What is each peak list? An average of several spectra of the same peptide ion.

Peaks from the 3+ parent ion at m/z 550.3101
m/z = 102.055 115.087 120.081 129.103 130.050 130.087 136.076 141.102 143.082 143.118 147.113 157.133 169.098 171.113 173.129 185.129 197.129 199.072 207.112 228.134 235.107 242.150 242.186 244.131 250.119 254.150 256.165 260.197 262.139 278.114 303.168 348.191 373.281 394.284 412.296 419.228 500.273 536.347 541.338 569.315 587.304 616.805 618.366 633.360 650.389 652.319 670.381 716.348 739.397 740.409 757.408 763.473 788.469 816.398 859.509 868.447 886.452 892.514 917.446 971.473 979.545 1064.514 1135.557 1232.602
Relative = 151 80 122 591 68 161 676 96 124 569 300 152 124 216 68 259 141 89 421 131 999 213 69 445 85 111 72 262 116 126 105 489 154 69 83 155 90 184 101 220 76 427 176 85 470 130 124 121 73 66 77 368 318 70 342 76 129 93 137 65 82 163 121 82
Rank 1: AVKIEESEINYLLK (99%)
Mods: none; Molecular formula: C75H125N17O24; Theoretical neutral mass: 1647.9083 Da; Bond coverage: 11 of 13
Marked peaks: 147.11 [y1+] | 260.20 [y2+] | 373.28 [y3+] | 536.35 [y4+] | 650.39 [y5+] | 763.47 [y6+] | 892.51 [y7+] | 979.55 [y8+] | 171.11 [b2+] | 412.30 [b4+] | 541.34 [b5+] | 670.38 [b6+] | 757.41 [b7+] | 886.45 [b8+] | 500.27 [b9++] | 129.10 [y1-H2O+] | 130.09 [y1-NH3+] | 242.19 [y2-H2O+] | 633.36 [y5-NH3+] | 141.10 [b3-H2O++] | 394.28 [b4-H2O+] | 739.40 [b7-H2O+] | 868.45 [b8-H2O+] | 143.12 [a2+] | 102.06 [imm(E)] | 136.08 [imm(Y)] | 740.41 [b7-H2O+ M+1]

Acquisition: The sample material stems from Escherichia coli. The method of fragmentation was HCD.